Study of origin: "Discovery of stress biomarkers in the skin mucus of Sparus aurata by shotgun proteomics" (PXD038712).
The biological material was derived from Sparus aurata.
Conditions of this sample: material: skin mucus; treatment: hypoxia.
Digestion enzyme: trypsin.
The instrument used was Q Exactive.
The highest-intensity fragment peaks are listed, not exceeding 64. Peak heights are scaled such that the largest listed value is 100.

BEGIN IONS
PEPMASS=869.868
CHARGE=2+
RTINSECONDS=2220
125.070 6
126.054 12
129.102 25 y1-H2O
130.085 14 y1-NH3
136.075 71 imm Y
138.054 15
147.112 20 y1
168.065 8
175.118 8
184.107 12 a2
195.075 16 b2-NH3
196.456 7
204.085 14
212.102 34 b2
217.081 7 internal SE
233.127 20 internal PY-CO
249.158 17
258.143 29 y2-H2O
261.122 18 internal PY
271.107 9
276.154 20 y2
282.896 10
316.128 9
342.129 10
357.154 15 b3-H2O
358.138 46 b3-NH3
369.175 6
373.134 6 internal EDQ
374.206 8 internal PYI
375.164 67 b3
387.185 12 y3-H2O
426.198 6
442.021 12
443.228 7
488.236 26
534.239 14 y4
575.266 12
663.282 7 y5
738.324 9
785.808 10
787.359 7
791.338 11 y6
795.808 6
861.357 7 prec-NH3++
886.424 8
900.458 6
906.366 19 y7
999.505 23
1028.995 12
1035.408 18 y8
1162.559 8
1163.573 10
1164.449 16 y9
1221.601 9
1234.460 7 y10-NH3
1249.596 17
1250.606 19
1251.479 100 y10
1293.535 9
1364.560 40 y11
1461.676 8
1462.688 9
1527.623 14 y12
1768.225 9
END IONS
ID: NPYISEEDQEEEEK
ID confidence: 99%
Next best: -
Formula: C72H107N17O33; Protein match: Ribosome quality control complex subunit NEMF (NEMF, A0A671V5B2); Position in protein: 413-426; Species: Sparus aurata; Order not shown by the fragments: N1-P2